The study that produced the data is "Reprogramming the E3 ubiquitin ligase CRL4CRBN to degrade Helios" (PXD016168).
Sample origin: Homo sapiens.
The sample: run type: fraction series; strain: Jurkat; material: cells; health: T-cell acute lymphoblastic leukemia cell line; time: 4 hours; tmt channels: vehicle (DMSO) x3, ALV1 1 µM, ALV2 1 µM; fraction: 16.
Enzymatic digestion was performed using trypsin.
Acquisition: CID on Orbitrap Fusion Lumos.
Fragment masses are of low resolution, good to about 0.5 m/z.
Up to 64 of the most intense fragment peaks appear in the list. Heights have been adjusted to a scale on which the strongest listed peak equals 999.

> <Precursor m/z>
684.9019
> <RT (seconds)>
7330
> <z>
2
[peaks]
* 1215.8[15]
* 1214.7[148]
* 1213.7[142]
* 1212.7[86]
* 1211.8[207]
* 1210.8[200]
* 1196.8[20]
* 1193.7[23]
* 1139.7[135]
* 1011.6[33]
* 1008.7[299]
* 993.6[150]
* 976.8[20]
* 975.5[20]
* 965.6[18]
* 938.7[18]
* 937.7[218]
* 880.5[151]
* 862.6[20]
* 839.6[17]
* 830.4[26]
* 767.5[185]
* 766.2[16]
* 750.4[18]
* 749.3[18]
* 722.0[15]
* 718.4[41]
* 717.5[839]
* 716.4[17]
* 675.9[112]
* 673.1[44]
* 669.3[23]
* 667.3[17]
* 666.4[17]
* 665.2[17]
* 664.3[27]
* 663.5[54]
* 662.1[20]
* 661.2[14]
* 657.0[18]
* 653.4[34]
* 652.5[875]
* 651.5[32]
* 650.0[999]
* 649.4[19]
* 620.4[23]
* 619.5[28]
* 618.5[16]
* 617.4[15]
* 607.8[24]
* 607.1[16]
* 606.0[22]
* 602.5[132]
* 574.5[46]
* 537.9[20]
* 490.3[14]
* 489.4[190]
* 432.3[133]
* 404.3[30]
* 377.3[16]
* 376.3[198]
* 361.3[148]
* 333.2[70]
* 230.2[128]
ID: (+229.16)-MAGLDYLK(+229.16) [99%]
PTMs: a TMT 6/10/11-plex tag on the N-terminus and a TMT 6/10/11-plex tag on K8
Error: +0.3 ppm
Intensity explained: 58%
Bonds covered: 5 of 7
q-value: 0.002
From protein: WD repeat-containing protein 3 (WDR3, Q9UNX4)
Species: Homo sapiens
Cleavage: one end was not made by the enzyme
Matched peaks: 376.3 -> y1 | 652.5 -> y3 | 767.5 -> y4 | 937.7 -> y6 | 1008.7 -> y7 | 361.3 -> b1 | 432.3 -> b2 | 602.5 -> b4 | 717.5 -> b5 | 993.6 -> b7 | 975.5 -> b7-18 | 333.2 -> a1 | 404.3 -> a2 | 574.5 -> a4 | 489.4 -> y2 or b3 | 880.5 -> b6 or y5 | 675.9 -> prec-18(2+) | 377.3 -> y1+i | 653.4 -> y3+i | 718.4 -> b5+i | 938.7 -> y6+i